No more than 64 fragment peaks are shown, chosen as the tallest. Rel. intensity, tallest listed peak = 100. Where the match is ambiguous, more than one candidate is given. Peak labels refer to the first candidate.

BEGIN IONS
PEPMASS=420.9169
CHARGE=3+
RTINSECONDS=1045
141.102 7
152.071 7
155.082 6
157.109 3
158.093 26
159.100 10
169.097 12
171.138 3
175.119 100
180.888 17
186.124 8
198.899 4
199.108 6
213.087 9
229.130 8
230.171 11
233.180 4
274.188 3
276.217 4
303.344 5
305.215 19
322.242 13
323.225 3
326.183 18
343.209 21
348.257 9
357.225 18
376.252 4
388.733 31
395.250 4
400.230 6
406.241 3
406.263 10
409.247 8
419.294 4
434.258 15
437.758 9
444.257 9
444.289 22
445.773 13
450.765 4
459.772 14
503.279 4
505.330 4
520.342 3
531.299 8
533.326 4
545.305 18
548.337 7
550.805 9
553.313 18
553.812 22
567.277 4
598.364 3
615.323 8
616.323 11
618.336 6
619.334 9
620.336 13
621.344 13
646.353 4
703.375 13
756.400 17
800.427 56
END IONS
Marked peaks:
175.119  y1 +R
343.209  y3 +PA
444.257  y4 +T
545.305  y5 +T
646.353  y6 +T
703.375  y7 +G
800.427  y8 +P
409.247  b5++
459.772  b6++ +T
157.109  y1-H2O
158.093  y1-NH3
229.130  y2-NH3
326.183  y3-NH3
598.364  b3-NH3
450.765  b6-H2O++
305.215  intact tag
Best hit: [+304.2071]-RPGTTTPAR (secure, 99%)
PTMs: a TMTpro tag on the N-terminus
Calculated monoisotopic mass: 1259.7271 Da
Matched intensity: 42%
Backbone bonds with an ion: 7 of 8
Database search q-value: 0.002
Observed mass: 1259.729 Da
Order not shown by the fragments: P7-A8

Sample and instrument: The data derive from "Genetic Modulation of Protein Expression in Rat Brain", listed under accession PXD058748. Species of origin: Rattus norvegicus. Sample conditions: material: whole brain. The digesting enzyme was trypsin. Spectra were recorded on Orbitrap Fusion using HCD fragmentation.